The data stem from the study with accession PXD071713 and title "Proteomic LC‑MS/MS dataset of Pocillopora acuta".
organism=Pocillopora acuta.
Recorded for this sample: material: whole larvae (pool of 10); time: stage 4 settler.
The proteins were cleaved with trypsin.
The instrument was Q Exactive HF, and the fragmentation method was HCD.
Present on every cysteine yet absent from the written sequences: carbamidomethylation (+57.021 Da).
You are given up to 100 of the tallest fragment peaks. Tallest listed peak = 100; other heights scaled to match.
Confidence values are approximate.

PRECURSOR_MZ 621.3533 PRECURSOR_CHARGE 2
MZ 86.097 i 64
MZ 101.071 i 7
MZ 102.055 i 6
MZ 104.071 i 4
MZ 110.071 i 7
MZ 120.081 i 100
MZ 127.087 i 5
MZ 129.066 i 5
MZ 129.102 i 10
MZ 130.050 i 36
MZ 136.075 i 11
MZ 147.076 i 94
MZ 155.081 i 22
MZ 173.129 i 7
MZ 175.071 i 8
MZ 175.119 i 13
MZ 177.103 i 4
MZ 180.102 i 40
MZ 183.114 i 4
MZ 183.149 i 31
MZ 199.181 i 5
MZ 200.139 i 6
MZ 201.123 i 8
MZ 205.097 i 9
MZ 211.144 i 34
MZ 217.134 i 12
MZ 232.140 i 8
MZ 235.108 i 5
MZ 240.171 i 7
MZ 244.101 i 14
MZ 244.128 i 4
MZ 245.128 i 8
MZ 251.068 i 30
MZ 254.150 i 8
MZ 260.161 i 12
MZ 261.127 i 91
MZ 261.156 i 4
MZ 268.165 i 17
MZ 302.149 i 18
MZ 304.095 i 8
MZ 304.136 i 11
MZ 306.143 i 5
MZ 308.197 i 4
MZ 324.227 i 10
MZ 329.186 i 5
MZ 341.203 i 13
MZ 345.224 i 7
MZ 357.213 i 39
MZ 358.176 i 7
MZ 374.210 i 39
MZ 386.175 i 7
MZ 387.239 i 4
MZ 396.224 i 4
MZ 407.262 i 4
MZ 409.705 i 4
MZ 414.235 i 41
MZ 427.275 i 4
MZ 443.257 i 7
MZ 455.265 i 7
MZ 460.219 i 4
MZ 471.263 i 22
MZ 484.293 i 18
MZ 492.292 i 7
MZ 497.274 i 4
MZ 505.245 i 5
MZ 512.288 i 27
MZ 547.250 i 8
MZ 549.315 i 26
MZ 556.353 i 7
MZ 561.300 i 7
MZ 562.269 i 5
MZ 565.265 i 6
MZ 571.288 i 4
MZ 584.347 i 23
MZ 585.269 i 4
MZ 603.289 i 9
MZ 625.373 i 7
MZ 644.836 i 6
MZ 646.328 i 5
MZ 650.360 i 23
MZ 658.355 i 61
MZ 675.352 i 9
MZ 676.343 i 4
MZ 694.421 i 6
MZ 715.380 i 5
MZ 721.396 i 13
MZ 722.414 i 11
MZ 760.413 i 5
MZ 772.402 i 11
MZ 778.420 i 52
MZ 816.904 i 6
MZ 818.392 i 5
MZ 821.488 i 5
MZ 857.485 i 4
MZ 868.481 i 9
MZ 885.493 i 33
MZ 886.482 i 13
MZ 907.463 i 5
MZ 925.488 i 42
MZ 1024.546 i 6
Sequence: IM(+15.99)IPLPFGPLQ
Probability: 99%
Modifications: oxidation on M2
Error: +2.5 ppm
Bond coverage: 9 of 10
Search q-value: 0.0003
Neutral mass: 1240.692 Da
Annotation: 147.08 (y1 +Q), 260.16 (y2 +L), 357.21 (y3 +P), 414.24 (y4 +G), 561.30 (y5 +F), 658.36 (y6 +P), 261.13 (b2 +IM(+15.99)), 374.21 (b3 +I), 471.26 (b4 +P), 584.35 (b5 +L), 885.49 (b8 +PFG), 129.07 (y1-H2O), 130.05 (y1-NH3), 396.22 (y4-H2O), 407.26 (b4-CH4SO), 821.49 (b8-CH4SO), 556.35 (a5), 127.09 (internal GP-CO), 155.08 (internal GP), 177.10 (internal FG-CO), 183.15 (internal IP-CO), 205.10 (internal FG), 211.14 (internal IP), 217.13 (internal PF-CO), 245.13 (internal PF), 268.17 (internal GPL), 302.15 (internal PFG), 308.20 (internal PLP), 324.23 (internal IPL), 358.18 (internal M(+15.99)IP), 455.27 (internal PLPF), 512.29 (internal PLPFG), 86.10 (imm L/I), 101.07 (imm Q), 120.08 (imm F)